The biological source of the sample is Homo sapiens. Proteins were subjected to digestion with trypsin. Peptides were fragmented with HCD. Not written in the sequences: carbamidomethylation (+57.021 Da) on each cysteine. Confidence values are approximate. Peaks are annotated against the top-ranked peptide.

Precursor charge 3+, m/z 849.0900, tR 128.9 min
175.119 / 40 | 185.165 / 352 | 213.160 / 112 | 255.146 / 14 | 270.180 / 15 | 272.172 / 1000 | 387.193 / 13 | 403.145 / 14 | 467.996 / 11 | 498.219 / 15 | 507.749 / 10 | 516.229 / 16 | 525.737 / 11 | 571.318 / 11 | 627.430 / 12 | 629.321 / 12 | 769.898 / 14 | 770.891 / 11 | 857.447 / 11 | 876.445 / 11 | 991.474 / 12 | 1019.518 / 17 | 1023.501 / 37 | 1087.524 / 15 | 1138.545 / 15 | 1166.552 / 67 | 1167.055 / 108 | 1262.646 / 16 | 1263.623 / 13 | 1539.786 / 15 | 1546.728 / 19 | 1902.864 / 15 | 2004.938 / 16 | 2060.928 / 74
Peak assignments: y1 +R at 175.119; y2 +P at 272.172; y3 +D at 387.193; y5 +EL at 629.321; y8 +YNI at 1019.518; y10 +DK at 1262.646; y12(2+) +YI at 769.898; y17(2+) at 1087.524; y19(2+) +GT at 1166.552; b2 +VL at 213.160; b3 +G at 270.180; y2-17 at 255.146; a2 at 185.165; internal GTED at 403.145; y19(2+) iso1 at 1167.055
Ranking: {"VLGTEDLYDYIDKYNIELDPR selected as M+1": 0.90}
Modified residues: none; Formula: C115H174N26O39; Explained intensity: 84%; Bond coverage: 10 of 20; Measured neutral mass: 2544.248 Da (M+1 peak)